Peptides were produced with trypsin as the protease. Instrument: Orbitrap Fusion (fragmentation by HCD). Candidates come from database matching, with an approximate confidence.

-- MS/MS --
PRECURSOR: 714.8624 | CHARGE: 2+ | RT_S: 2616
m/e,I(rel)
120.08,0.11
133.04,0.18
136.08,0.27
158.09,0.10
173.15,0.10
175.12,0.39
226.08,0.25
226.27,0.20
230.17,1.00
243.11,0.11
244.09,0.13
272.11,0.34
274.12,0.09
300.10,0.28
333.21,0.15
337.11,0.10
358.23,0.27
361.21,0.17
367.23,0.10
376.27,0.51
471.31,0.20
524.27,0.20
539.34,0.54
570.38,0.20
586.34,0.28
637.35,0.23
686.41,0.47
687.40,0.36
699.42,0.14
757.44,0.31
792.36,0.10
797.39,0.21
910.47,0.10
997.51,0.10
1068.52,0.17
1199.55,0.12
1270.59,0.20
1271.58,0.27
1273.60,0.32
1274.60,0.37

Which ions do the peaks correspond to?
133.04 = imm C(cam); 136.08 = imm Y; 158.09 = y1-NH3+; 175.12 = y1+; 230.17 = whole tag; 333.21 = a1+; 361.21 = b1+; 524.27 = b2+; 637.35 = b3+; 792.36 = y6+; 797.39 = b4+; 910.47 = b5+; 997.51 = b6+; 1068.52 = y8+

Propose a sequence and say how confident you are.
{"(tmt)-MYLC(cam)LSQER": "99%"}

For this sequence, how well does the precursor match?
Theoretical m/z 714.8625; mass error -0.1 ppm.

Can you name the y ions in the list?
y1, y6 and y8.

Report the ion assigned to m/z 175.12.
The signal at m/z 175.12 corresponds to y1+, namely the last residue (R), charge 1+.

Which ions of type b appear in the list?
b1, b2, b3, b4, b5 and b6.